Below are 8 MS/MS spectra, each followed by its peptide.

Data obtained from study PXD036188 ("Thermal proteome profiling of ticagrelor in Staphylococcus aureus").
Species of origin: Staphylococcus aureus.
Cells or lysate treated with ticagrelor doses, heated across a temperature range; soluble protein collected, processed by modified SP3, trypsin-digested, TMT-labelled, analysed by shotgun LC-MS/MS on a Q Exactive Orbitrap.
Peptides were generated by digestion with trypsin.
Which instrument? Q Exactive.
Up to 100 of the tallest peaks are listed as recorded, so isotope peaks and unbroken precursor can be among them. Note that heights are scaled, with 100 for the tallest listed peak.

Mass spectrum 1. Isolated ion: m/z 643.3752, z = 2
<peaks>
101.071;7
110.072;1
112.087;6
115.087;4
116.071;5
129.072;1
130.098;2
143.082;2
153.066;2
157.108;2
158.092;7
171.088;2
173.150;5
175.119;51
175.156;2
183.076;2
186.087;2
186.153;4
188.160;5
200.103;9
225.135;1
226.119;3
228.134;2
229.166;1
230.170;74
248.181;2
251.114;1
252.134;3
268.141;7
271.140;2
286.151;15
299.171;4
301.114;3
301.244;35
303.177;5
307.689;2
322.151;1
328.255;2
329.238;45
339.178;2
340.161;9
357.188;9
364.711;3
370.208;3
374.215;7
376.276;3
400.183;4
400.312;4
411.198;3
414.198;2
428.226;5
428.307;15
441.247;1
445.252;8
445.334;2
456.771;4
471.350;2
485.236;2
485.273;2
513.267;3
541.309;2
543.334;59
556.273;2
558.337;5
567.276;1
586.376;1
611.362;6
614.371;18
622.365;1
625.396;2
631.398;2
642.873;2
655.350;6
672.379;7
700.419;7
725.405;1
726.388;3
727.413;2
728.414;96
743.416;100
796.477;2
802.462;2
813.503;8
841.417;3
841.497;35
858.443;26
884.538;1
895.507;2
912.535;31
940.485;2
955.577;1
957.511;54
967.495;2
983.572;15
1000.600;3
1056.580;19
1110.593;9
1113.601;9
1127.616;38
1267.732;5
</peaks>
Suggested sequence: [+229.1629]-VVDANIAAQR (near certain)
Molecular formula: C52[13C]4H97N16[15N]O17 | Share of listed intensity explained: 80% | Backbone bonds with an ion: 9 of 9 | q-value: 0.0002 | Precursor neutral mass: 1284.736 Da | Order not shown by the fragments: none
Peak identities:
* 101.071 = immonium Q
* 112.087 = immonium R-NH3
* 115.087 = int(AA-CO)
* 143.082 = int(AA)
* 157.108 = y_1-H2O
* 158.092 = y_1-NH3
* 175.119 = y_1
* 186.087 = int(AN)
* 200.103 = int(AQ)
* 228.134 = int(NI)
* 230.170 = whole tag
* 271.140 = int(AAQ)
* 286.151 = y_2-NH3
* 299.171 = int(ANI)
* 301.114 = int(DAN)
* 301.244 = a_1
* 303.177 = y_2
* 329.238 = b_1
* 357.188 = y_3-NH3
* 370.208 = int(ANIA)
* 374.215 = y_3
* 400.183 = int(VDAN)
* 400.312 = a_2
* 414.198 = int(DANI)
* 428.226 = y_4-NH3
* 428.307 = b_2
* 445.252 = y_4
* 541.309 = y_5-NH3
* 543.334 = b_3
* 558.337 = y_5
* 586.376 = a_4
* 614.371 = b_4
* 655.350 = y_6-NH3
* 672.379 = y_6
* 700.419 = a_5
* 726.388 = y_7-NH3
* 728.414 = b_5
* 743.416 = y_7
* 813.503 = a_6
* 841.417 = y_8-NH3
* 841.497 = b_6
* 858.443 = y_8
* 884.538 = a_7
* 895.507 = b_7-NH3
* 912.535 = b_7
* 940.485 = y_9-NH3
* 955.577 = a_8
* 957.511 = y_9
* 983.572 = b_8

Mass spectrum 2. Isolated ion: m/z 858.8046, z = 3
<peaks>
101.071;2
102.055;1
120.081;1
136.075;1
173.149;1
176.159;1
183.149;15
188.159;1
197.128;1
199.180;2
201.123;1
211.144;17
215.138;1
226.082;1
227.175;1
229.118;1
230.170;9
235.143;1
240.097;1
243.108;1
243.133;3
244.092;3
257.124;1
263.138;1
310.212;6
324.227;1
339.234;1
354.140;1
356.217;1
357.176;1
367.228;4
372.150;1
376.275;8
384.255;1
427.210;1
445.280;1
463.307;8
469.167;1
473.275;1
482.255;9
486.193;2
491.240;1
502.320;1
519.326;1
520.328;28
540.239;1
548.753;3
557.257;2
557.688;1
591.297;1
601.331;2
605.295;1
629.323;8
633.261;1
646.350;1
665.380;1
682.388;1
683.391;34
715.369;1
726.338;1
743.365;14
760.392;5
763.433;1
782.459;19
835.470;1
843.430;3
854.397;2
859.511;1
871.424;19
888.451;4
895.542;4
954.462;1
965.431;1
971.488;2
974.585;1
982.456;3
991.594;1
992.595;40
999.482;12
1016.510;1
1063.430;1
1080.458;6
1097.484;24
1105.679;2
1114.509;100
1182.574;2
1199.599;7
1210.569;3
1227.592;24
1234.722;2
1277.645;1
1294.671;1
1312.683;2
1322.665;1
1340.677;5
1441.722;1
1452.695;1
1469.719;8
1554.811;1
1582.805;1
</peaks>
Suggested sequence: [+229.1629]-HDFNQQDLIEIPIVYGSK[+229.1629] (near certain)
Molecular formula: C112[13C]8H186N26[15N]2O34 | Share of listed intensity explained: 93% | Backbone bonds with an ion: 17 of 17 | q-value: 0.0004 | Precursor neutral mass: 2573.392 Da | Order not shown by the fragments: none
Peak identities:
* 101.071 = immonium Q
* 102.055 = immonium E
* 120.081 = immonium F
* 136.075 = immonium Y
* 183.149 = int(IP-CO)
* 199.180 = int(LI-CO)
* 201.123 = int(DL-CO)
* 211.144 = int(IP)
* 215.138 = int(IE-CO)
* 227.175 = int(LI)
* 229.118 = int(DL)
* 230.170 = whole tag
* 235.143 = int(VY-CO)
* 243.108 = int(NQ)
* 243.133 = int(IE)
* 244.092 = int(QD)
* 257.124 = int(QQ)
* 263.138 = int(VY)
* 310.212 = int(PIV)
* 324.227 = int(IPI)
* 339.234 = a_1
* 356.217 = int(LIE)
* 357.176 = int(QDL)
* 367.228 = b_1
* 372.150 = int(QQD)
* 376.275 = y_1
* 427.210 = b_5-H2O^2
* 463.307 = y_2
* 473.275 = int(PIVY)
* 482.255 = b_2
* 486.193 = int(NQQD)
* 491.240 = b_6-H2O^2
* 502.320 = y_3-H2O
* 520.328 = y_3
* 548.753 = b_7-H2O^2
* 601.331 = a_3
* 605.295 = b_8-H2O^2
* 629.323 = b_3
* 665.380 = y_4-H2O
* 683.391 = y_4
* 715.369 = a_4
* 726.338 = b_4-NH3
* 743.365 = b_4
* 782.459 = y_5
* 843.430 = a_5
* 854.397 = b_5-NH3
* 871.424 = b_5
* 895.542 = y_6
* 971.488 = a_6
* 974.585 = y_7-H2O
* 982.456 = b_6-NH3
* 992.595 = y_7
* 999.482 = b_6
* 1097.484 = b_7-NH3
* 1105.679 = y_8
* 1114.509 = b_7
* 1199.599 = a_8
* 1210.569 = b_8-NH3
* 1227.592 = b_8
* 1234.722 = y_9
* 1312.683 = a_9
* 1322.665 = b_9-H2O
* 1340.677 = b_9
* 1441.722 = a_10
* 1452.695 = b_10-NH3
* 1469.719 = b_10
* 1554.811 = a_11
* 1582.805 = b_11

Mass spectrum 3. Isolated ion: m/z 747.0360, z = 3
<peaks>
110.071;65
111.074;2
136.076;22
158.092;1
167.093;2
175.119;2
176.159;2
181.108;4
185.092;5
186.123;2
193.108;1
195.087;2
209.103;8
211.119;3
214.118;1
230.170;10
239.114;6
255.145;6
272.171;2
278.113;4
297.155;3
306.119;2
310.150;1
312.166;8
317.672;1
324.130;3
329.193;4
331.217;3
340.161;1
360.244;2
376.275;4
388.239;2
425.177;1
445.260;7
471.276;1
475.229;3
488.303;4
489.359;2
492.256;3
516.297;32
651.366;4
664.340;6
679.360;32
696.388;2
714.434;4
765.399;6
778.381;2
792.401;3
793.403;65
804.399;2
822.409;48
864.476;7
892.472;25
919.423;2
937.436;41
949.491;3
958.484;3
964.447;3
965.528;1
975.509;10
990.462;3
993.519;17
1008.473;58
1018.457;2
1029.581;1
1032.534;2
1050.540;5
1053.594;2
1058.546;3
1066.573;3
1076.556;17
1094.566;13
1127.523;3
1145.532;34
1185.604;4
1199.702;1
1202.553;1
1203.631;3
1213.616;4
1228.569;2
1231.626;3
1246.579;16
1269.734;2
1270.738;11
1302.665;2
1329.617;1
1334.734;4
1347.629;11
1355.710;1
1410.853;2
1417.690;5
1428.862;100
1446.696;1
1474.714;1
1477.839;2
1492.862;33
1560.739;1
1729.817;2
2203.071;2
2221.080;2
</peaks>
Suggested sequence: [+229.1629]-TNAYNVTTHADGTATYGPR (near certain)
Molecular formula: C93[13C]4H148N27[15N]O33 | Share of listed intensity explained: 74% | Backbone bonds with an ion: 18 of 18 | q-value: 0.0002 | Precursor neutral mass: 2238.086 Da | Order not shown by the fragments: none
Peak identities:
* 110.071 = immonium H
* 111.074 = immonium H 13C
* 136.076 = immonium Y
* 158.092 = y_1-NH3
* 175.119 = y_1
* 181.108 = int(HA-CO)
* 186.123 = int(NV-CO)
* 209.103 = int(HA)
* 211.119 = int(TH-CO)
* 214.118 = int(NV)
* 230.170 = whole tag
* 239.114 = int(TH)
* 255.145 = y_2-NH3
* 272.171 = y_2
* 278.113 = int(YN)
* 297.155 = y_5^2
* 310.150 = int(THA)
* 312.166 = y_3-NH3
* 324.130 = int(HAD)
* 329.193 = y_3
* 331.217 = b_1
* 340.161 = int(TTH)
* 425.177 = int(THAD)
* 445.260 = b_2
* 475.229 = y_4-NH3
* 488.303 = a_3
* 492.256 = y_4
* 516.297 = b_3
* 651.366 = a_4
* 664.340 = y_6
* 679.360 = b_4
* 793.403 = b_5
* 804.399 = y_8-H2O
* 822.409 = y_8
* 864.476 = a_6
* 892.472 = b_6
* 919.423 = y_9-H2O
* 937.436 = y_9
* 965.528 = a_7
* 975.509 = b_7-H2O
* 990.462 = y_10-H2O
* 993.519 = b_7
* 1008.473 = y_10
* 1066.573 = a_8
* 1076.556 = b_8-H2O
* 1094.566 = b_8
* 1127.523 = y_11-H2O
* 1145.532 = y_11
* 1203.631 = a_9
* 1213.616 = b_9-H2O
* 1228.569 = y_12-H2O
* 1231.626 = b_9
* 1246.579 = y_12
* 1302.665 = b_10
* 1329.617 = y_13-H2O
* 1347.629 = y_13
* 1417.690 = b_11
* 1446.696 = y_14
* 1474.714 = b_12
* 1560.739 = y_15
* 1729.817 = b_15-H2O

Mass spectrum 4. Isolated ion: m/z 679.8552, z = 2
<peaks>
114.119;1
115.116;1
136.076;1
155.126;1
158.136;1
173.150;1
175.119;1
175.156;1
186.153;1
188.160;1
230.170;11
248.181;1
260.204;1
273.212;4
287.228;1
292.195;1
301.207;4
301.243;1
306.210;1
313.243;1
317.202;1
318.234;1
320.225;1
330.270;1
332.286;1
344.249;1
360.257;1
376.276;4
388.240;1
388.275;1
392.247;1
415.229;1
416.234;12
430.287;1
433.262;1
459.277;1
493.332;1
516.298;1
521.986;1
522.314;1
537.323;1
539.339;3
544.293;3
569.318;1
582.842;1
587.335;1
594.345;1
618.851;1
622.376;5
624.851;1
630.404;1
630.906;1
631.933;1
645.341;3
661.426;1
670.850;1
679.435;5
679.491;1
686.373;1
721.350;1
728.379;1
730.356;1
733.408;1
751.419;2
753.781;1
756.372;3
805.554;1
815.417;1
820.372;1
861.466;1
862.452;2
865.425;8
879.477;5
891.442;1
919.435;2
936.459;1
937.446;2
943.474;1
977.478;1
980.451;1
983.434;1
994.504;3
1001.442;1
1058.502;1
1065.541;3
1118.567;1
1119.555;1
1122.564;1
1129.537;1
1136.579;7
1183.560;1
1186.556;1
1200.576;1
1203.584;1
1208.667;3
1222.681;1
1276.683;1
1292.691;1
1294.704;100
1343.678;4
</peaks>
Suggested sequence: [+229.1629]-ADQEM[+15.9949]YK[+229.1629] (near certain)
Molecular formula: C53[13C]8H97N11[15N]2O19S | Share of listed intensity explained: 29% | Backbone bonds with an ion: 6 of 6 | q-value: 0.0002 | Precursor neutral mass: 1357.696 Da | Order not shown by the fragments: none
Peak identities:
* 136.076 = immonium Y
* 230.170 = whole tag
* 273.212 = a_1
* 301.207 = b_1
* 376.276 = y_1
* 388.240 = a_2
* 416.234 = b_2
* 516.298 = a_3
* 522.314 = y_2-NH3
* 539.339 = y_2
* 544.293 = b_3
* 622.376 = y_3-CH4SO
* 670.850 = p-H2O^2
* 686.373 = y_3
* 751.419 = y_4-CH4SO
* 756.372 = b_5-CH4SO
* 815.417 = y_4
* 820.372 = b_5
* 879.477 = y_5-CH4SO
* 919.435 = b_6-CH4SO
* 943.474 = y_5
* 983.434 = b_6
* 994.504 = y_6-CH4SO
* 1058.502 = y_6

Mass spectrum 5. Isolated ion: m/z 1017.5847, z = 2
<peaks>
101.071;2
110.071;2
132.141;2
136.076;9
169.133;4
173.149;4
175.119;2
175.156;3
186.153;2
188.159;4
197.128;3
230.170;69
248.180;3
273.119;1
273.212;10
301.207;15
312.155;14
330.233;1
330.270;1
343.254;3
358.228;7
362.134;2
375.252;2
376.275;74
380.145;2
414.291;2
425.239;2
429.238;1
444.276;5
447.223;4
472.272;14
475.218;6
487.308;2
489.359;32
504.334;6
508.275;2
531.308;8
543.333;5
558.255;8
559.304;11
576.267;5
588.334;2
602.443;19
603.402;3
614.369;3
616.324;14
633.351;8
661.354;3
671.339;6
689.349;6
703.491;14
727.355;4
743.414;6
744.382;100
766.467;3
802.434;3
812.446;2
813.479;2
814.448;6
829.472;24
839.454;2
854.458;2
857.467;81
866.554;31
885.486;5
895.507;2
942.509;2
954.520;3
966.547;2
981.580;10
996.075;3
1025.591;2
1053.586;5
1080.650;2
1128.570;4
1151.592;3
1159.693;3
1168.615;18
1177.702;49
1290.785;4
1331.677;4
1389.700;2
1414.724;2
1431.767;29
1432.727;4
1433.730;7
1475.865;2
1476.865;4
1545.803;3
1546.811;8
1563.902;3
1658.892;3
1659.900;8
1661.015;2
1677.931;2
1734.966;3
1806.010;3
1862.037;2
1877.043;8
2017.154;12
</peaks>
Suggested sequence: [+229.1629]-AGNSGQIPVDYTLIK[+229.1629] (near certain)
Molecular formula: C86[13C]8H154N20[15N]2O27 | Share of listed intensity explained: 78% | Backbone bonds with an ion: 14 of 14 | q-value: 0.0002 | Precursor neutral mass: 2033.155 Da | Order not shown by the fragments: none
Peak identities:
* 101.071 = immonium Q
* 136.076 = immonium Y
* 169.133 = int(PV-CO)
* 197.128 = int(PV)
* 230.170 = whole tag
* 273.119 = int(SGQ)
* 273.212 = a_1
* 301.207 = b_1
* 312.155 = int(PVD)
* 330.233 = a_2
* 358.228 = b_2
* 362.134 = int(DYT-H2O)
* 376.275 = y_1
* 380.145 = int(DYT)
* 425.239 = int(IPVD)
* 444.276 = a_3
* 472.272 = b_3
* 475.218 = int(PVDY)
* 489.359 = y_2
* 531.308 = a_4
* 559.304 = b_4
* 576.267 = int(PVDYT)
* 588.334 = a_5
* 602.443 = y_3
* 616.324 = b_5
* 689.349 = int(PVDYTL)
* 703.491 = y_4
* 727.355 = b_6-NH3
* 744.382 = b_6
* 829.472 = a_7
* 839.454 = b_7-H2O
* 857.467 = b_7
* 866.554 = y_5
* 954.520 = b_8
* 981.580 = y_6
* 1025.591 = a_9
* 1053.586 = b_9
* 1080.650 = y_7
* 1151.592 = b_10-NH3
* 1159.693 = y_8-H2O
* 1168.615 = b_10
* 1177.702 = y_8
* 1290.785 = y_9
* 1331.677 = b_11
* 1414.724 = b_12-H2O
* 1432.727 = b_12
* 1475.865 = y_11
* 1545.803 = b_13
* 1658.892 = b_14
* 1659.900 = y_13-NH3

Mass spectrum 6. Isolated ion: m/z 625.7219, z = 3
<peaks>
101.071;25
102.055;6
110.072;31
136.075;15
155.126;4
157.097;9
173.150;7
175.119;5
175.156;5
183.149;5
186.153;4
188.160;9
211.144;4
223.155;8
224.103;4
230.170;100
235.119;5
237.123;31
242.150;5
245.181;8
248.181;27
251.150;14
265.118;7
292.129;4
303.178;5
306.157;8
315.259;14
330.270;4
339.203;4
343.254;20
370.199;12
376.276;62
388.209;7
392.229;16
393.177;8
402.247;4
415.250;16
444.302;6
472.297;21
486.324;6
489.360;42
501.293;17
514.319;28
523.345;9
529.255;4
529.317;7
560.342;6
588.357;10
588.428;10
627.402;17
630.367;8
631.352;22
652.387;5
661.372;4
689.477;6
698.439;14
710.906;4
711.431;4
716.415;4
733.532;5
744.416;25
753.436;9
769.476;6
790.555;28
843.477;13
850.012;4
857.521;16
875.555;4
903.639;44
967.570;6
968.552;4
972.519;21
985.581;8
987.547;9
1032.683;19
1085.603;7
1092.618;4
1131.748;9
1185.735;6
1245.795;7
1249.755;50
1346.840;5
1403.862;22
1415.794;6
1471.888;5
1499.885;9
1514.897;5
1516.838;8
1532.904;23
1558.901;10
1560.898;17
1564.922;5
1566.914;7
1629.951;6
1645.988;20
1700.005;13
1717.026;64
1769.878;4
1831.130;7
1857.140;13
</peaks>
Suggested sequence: [+229.1629]-LEGTNVELGK[+229.1629]K[+229.1629] (near certain)
Molecular formula: C75[13C]12H150N17[15N]3O24 | Share of listed intensity explained: 35% | Backbone bonds with an ion: 10 of 10 | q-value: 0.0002 | Precursor neutral mass: 1874.144 Da | Order not shown by the fragments: none
Peak identities:
* 102.055 = immonium E
* 230.170 = whole tag
* 315.259 = a_1
* 343.254 = b_1
* 376.276 = y_1
* 444.302 = a_2
* 472.297 = b_2
* 529.317 = b_3
* 630.367 = b_4
* 733.532 = y_2
* 790.555 = y_3
* 843.477 = b_6
* 903.639 = y_4
* 972.519 = b_7
* 1032.683 = y_5
* 1085.603 = b_8
* 1131.748 = y_6
* 1245.795 = y_7
* 1346.840 = y_8
* 1403.862 = y_9
* 1471.888 = a_10
* 1499.885 = b_10
* 1514.897 = y_10-H2O
* 1532.904 = y_10

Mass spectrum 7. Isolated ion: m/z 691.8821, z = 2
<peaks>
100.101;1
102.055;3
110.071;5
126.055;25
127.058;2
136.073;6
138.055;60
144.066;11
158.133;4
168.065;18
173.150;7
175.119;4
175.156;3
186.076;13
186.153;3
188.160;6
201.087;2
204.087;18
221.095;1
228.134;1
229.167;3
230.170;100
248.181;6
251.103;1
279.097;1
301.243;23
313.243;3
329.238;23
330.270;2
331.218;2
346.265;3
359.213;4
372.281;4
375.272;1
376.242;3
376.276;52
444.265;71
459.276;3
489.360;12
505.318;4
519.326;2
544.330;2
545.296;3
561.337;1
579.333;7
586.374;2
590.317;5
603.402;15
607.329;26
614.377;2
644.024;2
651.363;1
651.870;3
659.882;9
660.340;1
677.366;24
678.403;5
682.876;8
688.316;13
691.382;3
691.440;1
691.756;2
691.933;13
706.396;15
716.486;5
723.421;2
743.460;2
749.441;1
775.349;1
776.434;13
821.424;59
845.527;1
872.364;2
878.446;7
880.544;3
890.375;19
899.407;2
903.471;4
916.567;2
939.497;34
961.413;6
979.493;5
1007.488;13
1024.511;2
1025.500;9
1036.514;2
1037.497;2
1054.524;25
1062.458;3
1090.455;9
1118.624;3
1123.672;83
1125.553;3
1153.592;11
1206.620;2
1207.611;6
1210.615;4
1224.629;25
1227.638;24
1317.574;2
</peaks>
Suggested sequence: [+229.1629]-VDYVDGEK[+229.1629] (near certain)
Molecular formula: C56[13C]8H101N11[15N]2O20 | Share of listed intensity explained: 49% | Backbone bonds with an ion: 7 of 7 | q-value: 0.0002 | Precursor neutral mass: 1381.750 Da | Order not shown by the fragments: none
Peak identities:
* 102.055 = immonium E
* 136.073 = immonium Y
* 230.170 = whole tag
* 251.103 = int(DY-CO)
* 279.097 = int(DY)
* 301.243 = a_1
* 329.238 = b_1
* 376.276 = y_1
* 444.265 = b_2
* 505.318 = y_2
* 544.330 = y_3-H2O
* 579.333 = a_3
* 607.329 = b_3
* 660.340 = y_4-NH3
* 677.366 = y_4
* 678.403 = a_4
* 682.876 = p-H2O^2
* 706.396 = b_4
* 776.434 = y_5
* 821.424 = b_5
* 878.446 = b_6
* 939.497 = y_6
* 979.493 = a_7
* 1007.488 = b_7
* 1036.514 = y_7-H2O
* 1037.497 = y_7-NH3
* 1054.524 = y_7

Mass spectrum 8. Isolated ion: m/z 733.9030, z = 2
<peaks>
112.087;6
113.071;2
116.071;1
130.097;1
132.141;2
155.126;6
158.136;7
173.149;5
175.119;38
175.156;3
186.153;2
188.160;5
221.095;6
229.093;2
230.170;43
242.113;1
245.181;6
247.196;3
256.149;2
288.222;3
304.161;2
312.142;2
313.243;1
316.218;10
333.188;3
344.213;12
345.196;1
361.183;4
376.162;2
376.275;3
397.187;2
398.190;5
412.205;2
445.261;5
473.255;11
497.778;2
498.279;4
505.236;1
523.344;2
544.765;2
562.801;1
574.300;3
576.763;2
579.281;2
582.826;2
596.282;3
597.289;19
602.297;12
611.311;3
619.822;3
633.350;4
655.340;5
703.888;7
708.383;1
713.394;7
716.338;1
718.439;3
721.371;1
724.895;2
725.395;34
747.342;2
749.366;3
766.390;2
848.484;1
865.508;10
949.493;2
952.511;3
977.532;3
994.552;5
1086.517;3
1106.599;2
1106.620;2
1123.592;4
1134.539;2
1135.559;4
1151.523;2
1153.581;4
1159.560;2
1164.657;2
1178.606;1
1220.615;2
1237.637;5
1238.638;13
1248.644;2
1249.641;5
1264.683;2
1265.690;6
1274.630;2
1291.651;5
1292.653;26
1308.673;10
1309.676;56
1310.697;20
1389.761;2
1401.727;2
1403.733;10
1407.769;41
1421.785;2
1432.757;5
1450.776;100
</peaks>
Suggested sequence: [+229.1629]-NEEFK[+229.1629]GER (near certain)
Molecular formula: C58[13C]8H105N15[15N]2O20 | Share of listed intensity explained: 30% | Backbone bonds with an ion: 7 of 7 | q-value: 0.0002 | Precursor neutral mass: 1465.791 Da | Order not shown by the fragments: none
Peak identities:
* 112.087 = immonium R-NH3
* 175.119 = y_1
* 230.170 = whole tag
* 304.161 = y_2
* 316.218 = a_1
* 344.213 = b_1
* 361.183 = y_3
* 445.261 = a_2
* 473.255 = b_2
* 497.778 = y_6^2
* 574.300 = a_3
* 602.297 = b_3
* 718.439 = y_4
* 721.371 = a_4
* 724.895 = p-H2O^2
* 725.395 = p-NH3^2
* 749.366 = b_4
* 848.484 = y_5-NH3
* 865.508 = y_5
* 977.532 = y_6-NH3
* 994.552 = y_6
* 1106.620 = b_5
* 1123.592 = y_7